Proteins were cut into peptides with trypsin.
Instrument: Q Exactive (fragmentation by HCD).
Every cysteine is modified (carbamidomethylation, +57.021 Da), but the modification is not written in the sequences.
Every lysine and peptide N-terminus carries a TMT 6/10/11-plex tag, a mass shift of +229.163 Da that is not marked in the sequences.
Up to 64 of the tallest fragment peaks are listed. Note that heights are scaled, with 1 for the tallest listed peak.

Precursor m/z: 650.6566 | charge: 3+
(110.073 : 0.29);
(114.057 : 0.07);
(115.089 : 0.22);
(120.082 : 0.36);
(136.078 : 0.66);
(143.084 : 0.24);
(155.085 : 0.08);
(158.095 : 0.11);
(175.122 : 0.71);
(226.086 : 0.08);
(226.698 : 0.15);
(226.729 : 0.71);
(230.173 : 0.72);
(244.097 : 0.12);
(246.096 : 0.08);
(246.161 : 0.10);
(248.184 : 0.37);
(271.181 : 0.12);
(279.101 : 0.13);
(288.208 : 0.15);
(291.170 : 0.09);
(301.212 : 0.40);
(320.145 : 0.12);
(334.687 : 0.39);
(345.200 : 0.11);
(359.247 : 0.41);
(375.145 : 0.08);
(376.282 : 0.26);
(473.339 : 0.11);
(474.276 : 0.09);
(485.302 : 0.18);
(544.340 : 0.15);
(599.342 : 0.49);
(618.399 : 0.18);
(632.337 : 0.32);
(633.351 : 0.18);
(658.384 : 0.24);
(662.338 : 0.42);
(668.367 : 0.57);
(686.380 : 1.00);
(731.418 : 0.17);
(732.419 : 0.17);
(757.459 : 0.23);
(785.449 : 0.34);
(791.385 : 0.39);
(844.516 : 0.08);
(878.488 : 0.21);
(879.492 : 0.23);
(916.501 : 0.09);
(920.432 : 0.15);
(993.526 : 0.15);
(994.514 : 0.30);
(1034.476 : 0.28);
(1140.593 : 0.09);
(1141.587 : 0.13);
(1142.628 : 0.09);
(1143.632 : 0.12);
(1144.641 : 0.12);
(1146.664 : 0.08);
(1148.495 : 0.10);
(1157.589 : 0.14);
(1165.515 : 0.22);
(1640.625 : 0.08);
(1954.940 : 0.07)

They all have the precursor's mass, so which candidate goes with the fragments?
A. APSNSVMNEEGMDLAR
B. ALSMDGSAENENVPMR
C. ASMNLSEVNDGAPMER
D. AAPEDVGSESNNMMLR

Selected: A, APSNSVMNEEGMDLAR.

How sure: almost certain, 99%
Assigned peaks:
| m/z | ion |
|---|---|
| 175.122 | y1 +R |
| 246.161 | y2 +A |
| 359.247 | y3 +L |
| 474.276 | y4 +D |
| 662.338 | y6 +GM |
| 791.385 | y7 +E |
| 920.432 | y8 +E |
| 1034.476 | y9 +N |
| 1165.515 | y10 +M |
| 301.212 | b1 +A |
| 485.302 | b3 +PS |
| 599.342 | b4 +N |
| 686.380 | b5 +S |
| 785.449 | b6 +V |
| 916.501 | b7 +M |
| 158.095 | y1-NH3 |
| 1148.495 | y10-NH3 |
| 668.367 | b5-H2O |
| 658.384 | a5 |
| 757.459 | a6 |
| 226.086 | internal-NE-H2O |
| 244.097 | internal-NE |
| 246.096 | internal-MN |
| 375.145 | internal-MNE |
| 230.173 | tag ion |